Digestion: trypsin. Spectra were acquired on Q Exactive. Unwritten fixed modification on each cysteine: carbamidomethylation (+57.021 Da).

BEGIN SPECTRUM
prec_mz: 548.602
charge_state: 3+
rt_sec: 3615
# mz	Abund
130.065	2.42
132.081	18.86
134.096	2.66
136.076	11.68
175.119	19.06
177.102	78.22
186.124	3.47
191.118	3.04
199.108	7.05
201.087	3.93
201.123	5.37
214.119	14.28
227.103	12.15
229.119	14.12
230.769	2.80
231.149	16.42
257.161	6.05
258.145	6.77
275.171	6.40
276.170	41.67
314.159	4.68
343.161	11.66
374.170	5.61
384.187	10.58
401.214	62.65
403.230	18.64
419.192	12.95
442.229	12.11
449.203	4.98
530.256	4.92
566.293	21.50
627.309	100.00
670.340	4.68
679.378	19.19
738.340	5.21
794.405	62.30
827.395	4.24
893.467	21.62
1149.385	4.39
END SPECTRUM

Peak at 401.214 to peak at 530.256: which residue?
The match is glutamate (E): gap 129.042, residue mass 129.043.

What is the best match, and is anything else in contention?
VNVEVEFAEPEPER (0.98)

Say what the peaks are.
- y5, 627.31
- y3, 401.21
- y1, 175.12
- b2, 214.12
- b4, 442.23
- internal NVE, 343.16
- y3-NH3, 384.19
- y6-H2O, 738.34
- y4, 530.26
- y5^2, 314.16
- b6, 670.34
- y7, 827.40
- a2, 186.12

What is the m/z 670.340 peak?
You are looking at b6 at m/z 670.340, which corresponds to the first 6 residues (VNVEVE), charge 1+.

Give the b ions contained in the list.
b2, b4 and b6.